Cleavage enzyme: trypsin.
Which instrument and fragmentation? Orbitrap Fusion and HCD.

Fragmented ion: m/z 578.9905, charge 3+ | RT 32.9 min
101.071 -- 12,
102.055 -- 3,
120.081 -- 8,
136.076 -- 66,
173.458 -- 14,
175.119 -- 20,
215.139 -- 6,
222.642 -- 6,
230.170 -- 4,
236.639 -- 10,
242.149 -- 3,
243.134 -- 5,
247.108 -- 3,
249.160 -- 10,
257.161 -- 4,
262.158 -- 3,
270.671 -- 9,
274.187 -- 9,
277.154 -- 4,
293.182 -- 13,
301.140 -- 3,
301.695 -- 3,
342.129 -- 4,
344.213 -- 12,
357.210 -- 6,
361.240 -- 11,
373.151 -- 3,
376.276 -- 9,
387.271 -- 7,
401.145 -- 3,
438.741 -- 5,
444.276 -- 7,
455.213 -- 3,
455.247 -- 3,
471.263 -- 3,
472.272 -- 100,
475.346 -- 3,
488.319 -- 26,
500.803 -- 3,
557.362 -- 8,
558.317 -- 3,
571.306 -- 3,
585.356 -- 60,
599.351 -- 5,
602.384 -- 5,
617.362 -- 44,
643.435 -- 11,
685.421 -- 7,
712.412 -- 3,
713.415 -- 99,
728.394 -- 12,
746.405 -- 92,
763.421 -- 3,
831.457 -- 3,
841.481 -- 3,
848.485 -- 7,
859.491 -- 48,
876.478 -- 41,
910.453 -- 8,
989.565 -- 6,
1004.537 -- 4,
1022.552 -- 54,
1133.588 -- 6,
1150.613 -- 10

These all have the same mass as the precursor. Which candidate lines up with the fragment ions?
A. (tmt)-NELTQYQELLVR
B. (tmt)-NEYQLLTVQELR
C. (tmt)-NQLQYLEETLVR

Option C. Matched b and y ions stand at 4 for A, 2 for B and 15 for C.

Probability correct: 0.99
Assigned peaks:
101.07 → Imm-Q
102.06 → Imm-E
136.08 → Imm-Y
175.12 → y1
215.14 → internal TL
230.17 → cleaved tag
242.15 → internal QL
243.13 → internal LE
249.16 → internal YL-CO
257.16 → y2-NH3
274.19 → y2
277.15 → internal YL
344.21 → b1
387.27 → y3
444.28 → a2
455.25 → b2-NH3
472.27 → b2
488.32 → y4
557.36 → a3
585.36 → b3
599.35 → y5-H2O
617.36 → y5
685.42 → a4
713.42 → b4
728.39 → y6-H2O
746.41 → y6
841.48 → y7-H2O
848.49 → a5
859.49 → y7
876.48 → b5
989.57 → b6
1004.54 → y8-H2O
1022.55 → y8
1133.59 → y9-NH3
1150.61 → y9